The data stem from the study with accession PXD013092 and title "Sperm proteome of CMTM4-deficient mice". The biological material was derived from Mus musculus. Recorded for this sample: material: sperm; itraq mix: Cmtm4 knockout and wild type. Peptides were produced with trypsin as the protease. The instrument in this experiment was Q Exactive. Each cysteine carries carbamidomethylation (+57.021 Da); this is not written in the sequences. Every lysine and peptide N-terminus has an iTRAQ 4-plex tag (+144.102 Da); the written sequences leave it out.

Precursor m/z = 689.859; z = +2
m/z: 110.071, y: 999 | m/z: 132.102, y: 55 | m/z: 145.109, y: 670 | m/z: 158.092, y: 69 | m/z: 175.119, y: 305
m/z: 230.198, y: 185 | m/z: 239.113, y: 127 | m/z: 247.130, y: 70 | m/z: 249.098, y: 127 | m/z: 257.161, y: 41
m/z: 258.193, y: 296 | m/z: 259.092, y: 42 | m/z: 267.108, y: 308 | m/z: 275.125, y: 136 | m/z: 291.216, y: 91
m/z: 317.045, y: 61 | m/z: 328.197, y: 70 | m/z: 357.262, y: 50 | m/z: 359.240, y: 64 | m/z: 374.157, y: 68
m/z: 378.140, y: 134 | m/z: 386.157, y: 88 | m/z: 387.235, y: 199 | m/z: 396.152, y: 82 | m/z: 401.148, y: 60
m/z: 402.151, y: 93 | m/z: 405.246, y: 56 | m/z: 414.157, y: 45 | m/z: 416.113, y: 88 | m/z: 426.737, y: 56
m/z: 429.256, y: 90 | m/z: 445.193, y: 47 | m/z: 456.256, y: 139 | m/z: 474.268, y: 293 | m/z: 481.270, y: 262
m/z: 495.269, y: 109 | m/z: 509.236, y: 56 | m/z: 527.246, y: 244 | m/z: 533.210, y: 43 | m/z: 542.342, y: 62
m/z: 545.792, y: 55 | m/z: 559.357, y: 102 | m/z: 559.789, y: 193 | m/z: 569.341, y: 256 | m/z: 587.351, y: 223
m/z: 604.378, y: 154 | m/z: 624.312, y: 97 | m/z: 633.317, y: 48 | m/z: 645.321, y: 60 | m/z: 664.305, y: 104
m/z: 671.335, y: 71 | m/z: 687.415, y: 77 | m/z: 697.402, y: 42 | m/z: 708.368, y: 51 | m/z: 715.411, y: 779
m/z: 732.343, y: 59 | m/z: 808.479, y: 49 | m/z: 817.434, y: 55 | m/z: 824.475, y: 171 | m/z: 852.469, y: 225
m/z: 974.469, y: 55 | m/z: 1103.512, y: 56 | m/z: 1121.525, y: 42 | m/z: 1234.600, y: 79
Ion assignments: 132.102: y1, 527.246: y4, 664.305: y5, 1121.525: y9, 258.193: b1, 387.235: b2, 474.268: b3, 587.351: b4, 715.411: b5, 852.469: b6, 426.737: b6^2, 495.269: b7^2, 559.789: b8^2, 624.312: b9^2, 509.236: y4-18, 974.469: y8-18, 1103.512: y9-18, 456.256: b3-18, 569.341: b4-18, 697.402: b5-18, 230.198: a1, 359.240: a2, 559.357: a4, 687.415: a5, 824.475: a6, 239.113: HE-28 internal, 247.130: HH-28 internal, 249.098: HE-18 internal, 259.092: EE internal, 267.108: HE internal, 275.125: HH internal, 378.140: HEE-18 internal, 396.152: HEE internal, 533.210: HHEE internal, 110.071: immonium H, 145.109: whole tag
Peptide call: LESLQHHEEL (0.99)
Modified residues: only the fixed ones; Theoretical neutral mass: 1377.7010 Da; Cleavages seen: 9 of 9; Protein's organism: Mus musculus; Neutral mass: 1377.703 Da; Residues whose order the peaks leave open: none